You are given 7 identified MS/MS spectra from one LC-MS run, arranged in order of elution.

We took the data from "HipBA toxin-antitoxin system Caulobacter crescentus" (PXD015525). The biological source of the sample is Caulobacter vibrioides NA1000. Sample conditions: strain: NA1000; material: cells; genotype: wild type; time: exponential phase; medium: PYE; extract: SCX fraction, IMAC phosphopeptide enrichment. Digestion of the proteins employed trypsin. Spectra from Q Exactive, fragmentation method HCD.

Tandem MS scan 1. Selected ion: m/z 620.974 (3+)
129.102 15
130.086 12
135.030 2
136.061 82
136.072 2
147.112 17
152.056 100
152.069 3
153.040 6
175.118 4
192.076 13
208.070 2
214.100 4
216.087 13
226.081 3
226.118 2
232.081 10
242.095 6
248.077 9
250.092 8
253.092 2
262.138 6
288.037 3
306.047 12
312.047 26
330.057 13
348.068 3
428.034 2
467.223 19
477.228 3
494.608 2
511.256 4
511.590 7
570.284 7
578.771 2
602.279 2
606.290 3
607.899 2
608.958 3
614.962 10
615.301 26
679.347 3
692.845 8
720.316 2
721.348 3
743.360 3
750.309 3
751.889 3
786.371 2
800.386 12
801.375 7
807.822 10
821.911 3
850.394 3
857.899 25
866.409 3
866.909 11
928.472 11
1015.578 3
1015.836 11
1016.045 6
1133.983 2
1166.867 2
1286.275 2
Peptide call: LTDREIAEGRNETNDK (confidence 0.90)
Share of listed intensity explained: 28% | Neutral mass: 1859.900 Da
Peaks accounted for:
129.102 15 y1-H2O
130.086 12 y1-NH3
135.030 2 ?
136.061 82 ?
136.072 2 ?
147.112 17 y1
152.056 100 ?
152.069 3 ?
153.040 6 ?
175.118 4 ?
192.076 13 ?
208.070 2 ?
214.100 4 ?
216.087 13 ?
226.081 3 ?
226.118 2 ?
232.081 10 ?
242.095 6 ?
248.077 9 ?
250.092 8 ?
253.092 2 ?
262.138 6 y2
288.037 3 ?
306.047 12 ?
312.047 26 ?
330.057 13 ?
348.068 3 ?
428.034 2 ?
467.223 19 y8^2
477.228 3 y4
494.608 2 ?
511.256 4 ?
511.590 7 ?
570.284 7 ?
578.771 2 ?
602.279 2 ?
606.290 3 ?
607.899 2 ?
608.958 3 ?
614.962 10 prec-H2O^3
615.301 26 b5
679.347 3 ?
692.845 8 b12^2
720.316 2 y6
721.348 3 ?
743.360 3 b13^2
750.309 3 ?
751.889 3 ?
786.371 2 ?
800.386 12 b14^2
801.375 7 ?
807.822 10 ?
821.911 3 ?
850.394 3 ?
857.899 25 b15^2
866.409 3 ?
866.909 11 ?
928.472 11 b8
1015.578 3 ?
1015.836 11 ?
1016.045 6 ?
1133.983 2 ?
1166.867 2 ?
1286.275 2 ?

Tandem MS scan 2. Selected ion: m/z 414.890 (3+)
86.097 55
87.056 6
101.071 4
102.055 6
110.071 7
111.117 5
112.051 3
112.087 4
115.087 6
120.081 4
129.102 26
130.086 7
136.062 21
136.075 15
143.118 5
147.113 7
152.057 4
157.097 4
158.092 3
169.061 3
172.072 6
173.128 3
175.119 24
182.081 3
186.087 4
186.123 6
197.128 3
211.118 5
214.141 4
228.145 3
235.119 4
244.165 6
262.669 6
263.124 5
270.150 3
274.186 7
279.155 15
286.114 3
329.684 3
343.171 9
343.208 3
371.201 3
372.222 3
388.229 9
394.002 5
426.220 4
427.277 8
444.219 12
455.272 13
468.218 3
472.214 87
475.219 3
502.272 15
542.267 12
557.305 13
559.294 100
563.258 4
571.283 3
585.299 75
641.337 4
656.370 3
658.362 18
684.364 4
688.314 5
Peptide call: ARDEIVGNNVR (confidence 0.99)
Share of listed intensity explained: 71% | Neutral mass: 1241.648 Da
Peaks accounted for:
86.097 55 imm. L/I
87.056 6 imm. N
101.071 4 ?
102.055 6 imm. E
110.071 7 ?
111.117 5 ?
112.051 3 ?
112.087 4 imm. R-NH3
115.087 6 ?
120.081 4 ?
129.102 26 int(VG-CO)
130.086 7 ?
136.062 21 ?
136.075 15 ?
143.118 5 ?
147.113 7 ?
152.057 4 ?
157.097 4 int(VG)
158.092 3 y1-NH3
169.061 3 ?
172.072 6 int(GN)
173.128 3 ?
175.119 24 y1
182.081 3 ?
186.087 4 ?
186.123 6 ?
197.128 3 ?
211.118 5 b2-NH3
214.141 4 ?
228.145 3 b2
235.119 4 ?
244.165 6 ?
262.669 6 ?
263.124 5 ?
270.150 3 ?
274.186 7 y2
279.155 15 ?
286.114 3 int(GNN)
329.684 3 y6^2
343.171 9 b3
343.208 3 ?
371.201 3 b7^2
372.222 3 ?
388.229 9 y3
394.002 5 ?
426.220 4 ?
427.277 8 ?
444.219 12 a4
455.272 13 ?
468.218 3 ?
472.214 87 b4
475.219 3 ?
502.272 15 y4
542.267 12 y5-NH3
557.305 13 a5
559.294 100 y5
563.258 4 ?
571.283 3 ?
585.299 75 b5
641.337 4 y6-NH3
656.370 3 a6
658.362 18 y6
684.364 4 b6
688.314 5 ?

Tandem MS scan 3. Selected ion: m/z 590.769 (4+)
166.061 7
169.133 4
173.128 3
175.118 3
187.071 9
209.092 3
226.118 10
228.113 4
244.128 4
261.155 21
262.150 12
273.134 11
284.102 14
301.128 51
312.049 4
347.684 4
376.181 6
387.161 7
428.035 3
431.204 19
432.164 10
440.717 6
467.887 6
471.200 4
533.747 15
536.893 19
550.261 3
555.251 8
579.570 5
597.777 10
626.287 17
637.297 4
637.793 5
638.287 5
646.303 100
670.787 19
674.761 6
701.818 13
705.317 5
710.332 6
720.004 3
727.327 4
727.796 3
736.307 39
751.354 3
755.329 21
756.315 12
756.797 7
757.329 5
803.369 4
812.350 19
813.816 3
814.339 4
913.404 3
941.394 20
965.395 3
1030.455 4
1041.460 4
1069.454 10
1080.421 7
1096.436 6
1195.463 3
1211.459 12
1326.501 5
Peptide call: DDRPAAEGEQPQGEGEFRESR (confidence 0.99)
Share of listed intensity explained: 50% | Neutral mass: 2359.047 Da
Peaks accounted for:
166.061 7 ?
169.133 4 ?
173.128 3 ?
175.118 3 y1
187.071 9 int(EG)
209.092 3 ?
226.118 10 int(QP)
228.113 4 ?
244.128 4 ?
261.155 21 ?
262.150 12 y2
273.134 11 ?
284.102 14 ?
301.128 51 ?
312.049 4 ?
347.684 4 y5^2
376.181 6 ?
387.161 7 b3
428.035 3 ?
431.204 19 y11^3
432.164 10 ?
440.717 6 y7^2
467.887 6 ?
471.200 4 b9^2
533.747 15 y9^2
536.893 19 ?
550.261 3 ?
555.251 8 b5
579.570 5 ?
597.777 10 y10^2
626.287 17 b6
637.297 4 y11-H2O^2
637.793 5 y11-NH3^2
638.287 5 ?
646.303 100 y11^2
670.787 19 ?
674.761 6 ?
701.818 13 y12-NH3^2
705.317 5 ?
710.332 6 y12^2
720.004 3 ?
727.327 4 ?
727.796 3 ?
736.307 39 ?
751.354 3 ?
755.329 21 b7
756.315 12 ?
756.797 7 ?
757.329 5 ?
803.369 4 y14^2
812.350 19 b8
813.816 3 ?
814.339 4 ?
913.404 3 a9
941.394 20 b9
965.395 3 ?
1030.455 4 ?
1041.460 4 a10
1069.454 10 b10
1080.421 7 ?
1096.436 6 ?
1195.463 3 ?
1211.459 12 ?
1326.501 5 ?

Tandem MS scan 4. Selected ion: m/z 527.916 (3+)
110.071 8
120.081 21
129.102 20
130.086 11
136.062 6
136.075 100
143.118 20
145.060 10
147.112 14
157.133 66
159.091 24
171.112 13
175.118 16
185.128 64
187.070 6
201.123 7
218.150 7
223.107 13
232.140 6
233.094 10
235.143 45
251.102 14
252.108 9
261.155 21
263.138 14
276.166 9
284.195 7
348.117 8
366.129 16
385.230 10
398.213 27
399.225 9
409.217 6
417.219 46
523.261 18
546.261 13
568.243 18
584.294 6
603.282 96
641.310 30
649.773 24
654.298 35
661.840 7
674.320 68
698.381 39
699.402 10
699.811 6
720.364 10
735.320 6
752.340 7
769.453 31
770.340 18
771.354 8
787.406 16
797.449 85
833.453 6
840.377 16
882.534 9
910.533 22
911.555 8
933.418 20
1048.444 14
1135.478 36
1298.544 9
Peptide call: LAVYSDYEGWHNK (confidence 0.99)
Share of listed intensity explained: 40% | Neutral mass: 1580.726 Da
Peaks accounted for:
110.071 8 imm. H
120.081 21 ?
129.102 20 y1-H2O
130.086 11 y1-NH3
136.062 6 ?
136.075 100 imm. Y
143.118 20 ?
145.060 10 ?
147.112 14 y1
157.133 66 a2
159.091 24 imm. W
171.112 13 ?
175.118 16 ?
185.128 64 b2
187.070 6 ?
201.123 7 ?
218.150 7 ?
223.107 13 ?
232.140 6 ?
233.094 10 ?
235.143 45 ?
251.102 14 ?
252.108 9 ?
261.155 21 y2
263.138 14 ?
276.166 9 ?
284.195 7 b3
348.117 8 int(YSD-H2O)
366.129 16 int(YSD)
385.230 10 ?
398.213 27 y3
399.225 9 ?
409.217 6 ?
417.219 46 ?
523.261 18 ?
546.261 13 ?
568.243 18 y9^2
584.294 6 y4
603.282 96 ?
641.310 30 y5
649.773 24 y10^2
654.298 35 ?
661.840 7 ?
674.320 68 ?
698.381 39 ?
699.402 10 ?
699.811 6 ?
720.364 10 ?
735.320 6 ?
752.340 7 y6-H2O
769.453 31 ?
770.340 18 ?
771.354 8 ?
787.406 16 ?
797.449 85 ?
833.453 6 ?
840.377 16 ?
882.534 9 ?
910.533 22 ?
911.555 8 ?
933.418 20 y7
1048.444 14 y8
1135.478 36 y9
1298.544 9 y10
Likely co-fragmented peptide: LRELEGVLAGEGQGR/3 at m/z 528.62, with y1 at 175.12, y2 at 232.14, y4 at 417.22, y5 at 546.26, y6 at 603.28, y7 at 674.32, b6 at 698.38, y8 at 787.41, b7 at 797.45, b8 at 910.53

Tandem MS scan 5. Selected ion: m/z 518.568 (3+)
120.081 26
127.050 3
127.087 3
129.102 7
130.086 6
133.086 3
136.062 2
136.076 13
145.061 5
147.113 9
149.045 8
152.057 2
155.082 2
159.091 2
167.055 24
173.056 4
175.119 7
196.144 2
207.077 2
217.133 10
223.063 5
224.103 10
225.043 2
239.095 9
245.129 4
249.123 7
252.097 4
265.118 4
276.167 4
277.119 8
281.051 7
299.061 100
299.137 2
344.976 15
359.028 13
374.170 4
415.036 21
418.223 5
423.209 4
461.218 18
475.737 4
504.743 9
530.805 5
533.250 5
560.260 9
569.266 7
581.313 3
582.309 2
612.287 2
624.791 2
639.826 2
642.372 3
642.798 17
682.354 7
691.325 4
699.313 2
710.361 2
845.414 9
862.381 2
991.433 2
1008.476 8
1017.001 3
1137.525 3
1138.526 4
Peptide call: DGPFEYYTRYDK (confidence 0.99)
Share of listed intensity explained: 35% | Neutral mass: 1552.682 Da
Peaks accounted for:
120.081 26 imm. F
127.050 3 ?
127.087 3 ?
129.102 7 y1-H2O
130.086 6 y1-NH3
133.086 3 ?
136.062 2 ?
136.076 13 imm. Y
145.061 5 a2
147.113 9 y1
149.045 8 ?
152.057 2 ?
155.082 2 ?
159.091 2 ?
167.055 24 ?
173.056 4 b2
175.119 7 ?
196.144 2 ?
207.077 2 ?
217.133 10 ?
223.063 5 ?
224.103 10 ?
225.043 2 ?
239.095 9 ?
245.129 4 ?
249.123 7 ?
252.097 4 b3-H2O
265.118 4 ?
276.167 4 ?
277.119 8 ?
281.051 7 ?
299.061 100 ?
299.137 2 ?
344.976 15 ?
359.028 13 ?
374.170 4 int(PFE)
415.036 21 ?
418.223 5 ?
423.209 4 y6^2
461.218 18 y10^3
475.737 4 ?
504.743 9 y7^2
530.805 5 ?
533.250 5 ?
560.260 9 y8-H2O^2
569.266 7 y8^2
581.313 3 ?
582.309 2 ?
612.287 2 ?
624.791 2 ?
639.826 2 ?
642.372 3 ?
642.798 17 y9^2
682.354 7 y5
691.325 4 y10^2
699.313 2 ?
710.361 2 ?
845.414 9 y6
862.381 2 ?
991.433 2 ?
1008.476 8 y7
1017.001 3 ?
1137.525 3 y8
1138.526 4 y8+i

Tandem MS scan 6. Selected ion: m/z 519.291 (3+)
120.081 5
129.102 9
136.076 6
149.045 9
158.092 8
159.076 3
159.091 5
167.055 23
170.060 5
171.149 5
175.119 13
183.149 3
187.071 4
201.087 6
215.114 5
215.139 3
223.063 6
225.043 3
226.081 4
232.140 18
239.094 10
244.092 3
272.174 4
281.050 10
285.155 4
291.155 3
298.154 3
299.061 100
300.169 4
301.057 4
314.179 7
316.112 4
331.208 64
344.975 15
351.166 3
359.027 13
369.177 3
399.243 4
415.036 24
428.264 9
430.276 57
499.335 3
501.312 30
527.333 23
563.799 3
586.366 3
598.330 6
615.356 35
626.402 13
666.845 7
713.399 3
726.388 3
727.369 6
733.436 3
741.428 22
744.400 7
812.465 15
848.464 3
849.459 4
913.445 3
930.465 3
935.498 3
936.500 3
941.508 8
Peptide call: KWIVVDAENAVVGR (confidence 0.99)
Share of listed intensity explained: 58% | Neutral mass: 1554.851 Da
Peaks accounted for:
120.081 5 ?
129.102 9 ?
136.076 6 ?
149.045 9 ?
158.092 8 b2^2
159.076 3 int(DA-CO)
159.091 5 imm. W
167.055 23 ?
170.060 5 ?
171.149 5 ?
175.119 13 y1
183.149 3 ?
187.071 4 int(DA)
201.087 6 int(AE)
215.114 5 y2-NH3
215.139 3 ?
223.063 6 ?
225.043 3 ?
226.081 4 int(EN-H2O)
232.140 18 y2
239.094 10 ?
244.092 3 int(EN)
272.174 4 int(WI-CO)
281.050 10 ?
285.155 4 int(NAV)
291.155 3 ?
298.154 3 b2-NH3
299.061 100 ?
300.169 4 int(WI)
301.057 4 ?
314.179 7 y3-NH3
316.112 4 int(DAE)
331.208 64 y3
344.975 15 ?
351.166 3 ?
359.027 13 ?
369.177 3 ?
399.243 4 ?
415.036 24 ?
428.264 9 b3
430.276 57 y4
499.335 3 a4
501.312 30 y5
527.333 23 b4
563.799 3 b10^2
586.366 3 ?
598.330 6 y6-NH3
615.356 35 y6
626.402 13 b5
666.845 7 ?
713.399 3 ?
726.388 3 y7-H2O
727.369 6 y7-NH3
733.436 3 ?
741.428 22 b6
744.400 7 y7
812.465 15 b7
848.464 3 ?
849.459 4 ?
913.445 3 ?
930.465 3 y9
935.498 3 ?
936.500 3 ?
941.508 8 b8

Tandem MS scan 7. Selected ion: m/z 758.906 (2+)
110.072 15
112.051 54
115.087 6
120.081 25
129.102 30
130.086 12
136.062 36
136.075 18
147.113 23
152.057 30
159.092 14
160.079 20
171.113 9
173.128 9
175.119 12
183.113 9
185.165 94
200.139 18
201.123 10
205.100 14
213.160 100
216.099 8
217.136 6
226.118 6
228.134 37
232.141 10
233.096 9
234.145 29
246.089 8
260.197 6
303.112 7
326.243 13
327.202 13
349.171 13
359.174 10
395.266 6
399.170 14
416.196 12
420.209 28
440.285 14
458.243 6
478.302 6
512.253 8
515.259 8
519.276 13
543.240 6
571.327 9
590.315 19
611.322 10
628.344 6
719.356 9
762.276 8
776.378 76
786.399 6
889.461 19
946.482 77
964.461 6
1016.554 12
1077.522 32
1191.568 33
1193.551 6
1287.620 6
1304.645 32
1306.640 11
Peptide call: IVLNMGIGEAVADSK (confidence 0.99)
Share of listed intensity explained: 67% | Neutral mass: 1515.797 Da
Peaks accounted for:
110.072 15 ?
112.051 54 ?
115.087 6 ?
120.081 25 ?
129.102 30 y1-H2O
130.086 12 y1-NH3
136.062 36 ?
136.075 18 ?
147.113 23 y1
152.057 30 ?
159.092 14 ?
160.079 20 ?
171.113 9 int(GI)
173.128 9 ?
175.119 12 ?
183.113 9 ?
185.165 94 a2
200.139 18 int(LN-CO)
201.123 10 ?
205.100 14 ?
213.160 100 b2
216.099 8 ?
217.136 6 ?
226.118 6 ?
228.134 37 int(LN)
232.141 10 ?
233.096 9 ?
234.145 29 y2
246.089 8 int(NM)
260.197 6 ?
303.112 7 int(NMG)
326.243 13 b3
327.202 13 int(VLN)
349.171 13 y3
359.174 10 int(LNM)
395.266 6 ?
399.170 14 ?
416.196 12 int(LNMG)
420.209 28 y4
440.285 14 b4
458.243 6 int(VLNM)
478.302 6 ?
512.253 8 ?
515.259 8 ?
519.276 13 y5
543.240 6 ?
571.327 9 b5
590.315 19 y6
611.322 10 b6-NH3
628.344 6 b6
719.356 9 y7
762.276 8 ?
776.378 76 y8
786.399 6 ?
889.461 19 y9
946.482 77 y10
964.461 6 ?
1016.554 12 ?
1077.522 32 y11
1191.568 33 y12
1193.551 6 ?
1287.620 6 y13-NH3
1304.645 32 y13
1306.640 11 ?